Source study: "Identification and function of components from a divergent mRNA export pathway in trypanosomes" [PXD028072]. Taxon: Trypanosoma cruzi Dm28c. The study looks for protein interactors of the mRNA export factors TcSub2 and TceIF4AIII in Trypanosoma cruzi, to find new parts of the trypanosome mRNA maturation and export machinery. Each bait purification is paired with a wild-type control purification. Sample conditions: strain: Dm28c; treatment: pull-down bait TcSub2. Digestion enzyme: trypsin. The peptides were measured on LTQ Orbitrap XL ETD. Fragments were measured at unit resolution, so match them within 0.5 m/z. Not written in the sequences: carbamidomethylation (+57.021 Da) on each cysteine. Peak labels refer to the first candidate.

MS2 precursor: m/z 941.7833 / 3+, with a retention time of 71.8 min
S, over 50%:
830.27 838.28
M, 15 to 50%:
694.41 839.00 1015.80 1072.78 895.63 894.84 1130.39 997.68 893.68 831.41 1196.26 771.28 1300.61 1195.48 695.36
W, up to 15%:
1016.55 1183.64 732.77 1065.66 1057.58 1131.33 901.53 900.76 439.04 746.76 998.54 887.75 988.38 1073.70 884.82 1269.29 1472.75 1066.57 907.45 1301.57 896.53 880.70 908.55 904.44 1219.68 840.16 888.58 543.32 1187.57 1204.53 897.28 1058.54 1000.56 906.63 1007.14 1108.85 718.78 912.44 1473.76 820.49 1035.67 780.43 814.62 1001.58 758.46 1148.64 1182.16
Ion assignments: 694.41 b5; 695.36 b5 M+1; 830.27 y7; 831.41 y7 M+1; 912.44 b15^2; 997.68 b17^2; 1000.56 y9; 1057.58 y10; 1058.54 y10 M+1; 1065.66 y19^2; 1187.57 y11-NH3 or a9; 1204.53 y11; 1472.75 b12; 1473.76 b12 M+1
Interpretation: [Formyl]-FNKYLPYCTTGVFFGGIPEDENVK
Confidence: 0.40
Also possible: something unlisted - 0.60